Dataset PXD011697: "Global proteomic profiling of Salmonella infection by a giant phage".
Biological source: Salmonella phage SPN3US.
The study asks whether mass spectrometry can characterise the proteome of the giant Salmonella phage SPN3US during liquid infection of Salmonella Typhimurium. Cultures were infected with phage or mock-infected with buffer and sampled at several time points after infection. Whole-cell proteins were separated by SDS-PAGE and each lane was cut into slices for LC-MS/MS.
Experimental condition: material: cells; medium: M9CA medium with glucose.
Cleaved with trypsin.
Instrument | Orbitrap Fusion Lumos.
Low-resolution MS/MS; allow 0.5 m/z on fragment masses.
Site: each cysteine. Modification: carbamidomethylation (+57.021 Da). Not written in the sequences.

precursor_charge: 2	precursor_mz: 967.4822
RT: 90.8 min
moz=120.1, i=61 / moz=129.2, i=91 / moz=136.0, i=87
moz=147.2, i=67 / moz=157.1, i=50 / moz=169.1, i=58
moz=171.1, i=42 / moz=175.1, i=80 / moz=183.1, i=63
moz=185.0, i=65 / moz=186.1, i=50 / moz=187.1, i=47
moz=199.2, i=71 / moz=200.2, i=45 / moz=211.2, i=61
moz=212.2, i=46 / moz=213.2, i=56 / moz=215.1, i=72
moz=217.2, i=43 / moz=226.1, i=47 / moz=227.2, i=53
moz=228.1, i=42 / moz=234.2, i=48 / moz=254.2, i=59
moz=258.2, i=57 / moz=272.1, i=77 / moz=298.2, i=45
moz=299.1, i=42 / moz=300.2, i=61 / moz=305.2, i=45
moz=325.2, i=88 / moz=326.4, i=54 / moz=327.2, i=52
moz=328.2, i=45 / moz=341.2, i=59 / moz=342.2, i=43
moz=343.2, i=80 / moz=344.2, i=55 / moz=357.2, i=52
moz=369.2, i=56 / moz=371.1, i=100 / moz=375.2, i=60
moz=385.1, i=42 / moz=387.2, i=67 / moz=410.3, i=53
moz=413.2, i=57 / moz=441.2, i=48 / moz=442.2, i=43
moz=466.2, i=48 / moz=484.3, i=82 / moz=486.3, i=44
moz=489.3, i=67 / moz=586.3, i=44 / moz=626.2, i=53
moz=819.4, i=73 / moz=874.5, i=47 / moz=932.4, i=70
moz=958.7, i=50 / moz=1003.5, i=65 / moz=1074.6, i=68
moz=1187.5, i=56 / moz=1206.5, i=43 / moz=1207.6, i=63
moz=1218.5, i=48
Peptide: TGLDVMVTNELLSADEAR
Estimated confidence: 90%
Mods: none | Share of listed intensity explained: 16% | Backbone bonds with an ion: 8 of 17 | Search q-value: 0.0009 | Order taken from the database: T1-L3, M6-V7, T8-N9, L11-D15, E16-A17
Peak labels:
moz=120.1, i=61, assignment=unassigned / moz=129.2, i=91, assignment=unassigned / moz=136.0, i=87, assignment=unassigned
moz=147.2, i=67, assignment=unassigned / moz=157.1, i=50, assignment=y1-H2O / moz=169.1, i=58, assignment=unassigned
moz=171.1, i=42, assignment=unassigned / moz=175.1, i=80, assignment=y1 / moz=183.1, i=63, assignment=unassigned
moz=185.0, i=65, assignment=unassigned / moz=186.1, i=50, assignment=unassigned / moz=187.1, i=47, assignment=unassigned
moz=199.2, i=71, assignment=unassigned / moz=200.2, i=45, assignment=unassigned / moz=211.2, i=61, assignment=unassigned
moz=212.2, i=46, assignment=unassigned / moz=213.2, i=56, assignment=unassigned / moz=215.1, i=72, assignment=unassigned
moz=217.2, i=43, assignment=unassigned / moz=226.1, i=47, assignment=unassigned / moz=227.2, i=53, assignment=unassigned
moz=228.1, i=42, assignment=unassigned / moz=234.2, i=48, assignment=unassigned / moz=254.2, i=59, assignment=unassigned
moz=258.2, i=57, assignment=unassigned / moz=272.1, i=77, assignment=b3 / moz=298.2, i=45, assignment=unassigned
moz=299.1, i=42, assignment=unassigned / moz=300.2, i=61, assignment=unassigned / moz=305.2, i=45, assignment=unassigned
moz=325.2, i=88, assignment=unassigned / moz=326.4, i=54, assignment=unassigned / moz=327.2, i=52, assignment=unassigned
moz=328.2, i=45, assignment=unassigned / moz=341.2, i=59, assignment=unassigned / moz=342.2, i=43, assignment=unassigned
moz=343.2, i=80, assignment=unassigned / moz=344.2, i=55, assignment=unassigned / moz=357.2, i=52, assignment=unassigned
moz=369.2, i=56, assignment=unassigned / moz=371.1, i=100, assignment=unassigned / moz=375.2, i=60, assignment=y3
moz=385.1, i=42, assignment=unassigned / moz=387.2, i=67, assignment=b4 / moz=410.3, i=53, assignment=unassigned
moz=413.2, i=57, assignment=unassigned / moz=441.2, i=48, assignment=unassigned / moz=442.2, i=43, assignment=unassigned
moz=466.2, i=48, assignment=unassigned / moz=484.3, i=82, assignment=unassigned / moz=486.3, i=44, assignment=b5
moz=489.3, i=67, assignment=unassigned / moz=586.3, i=44, assignment=unassigned / moz=626.2, i=53, assignment=unassigned
moz=819.4, i=73, assignment=unassigned / moz=874.5, i=47, assignment=y8 / moz=932.4, i=70, assignment=unassigned
moz=958.7, i=50, assignment=p-H2O 2+ / moz=1003.5, i=65, assignment=y9 / moz=1074.6, i=68, assignment=unassigned
moz=1187.5, i=56, assignment=unassigned / moz=1206.5, i=43, assignment=unassigned / moz=1207.6, i=63, assignment=unassigned
moz=1218.5, i=48, assignment=y11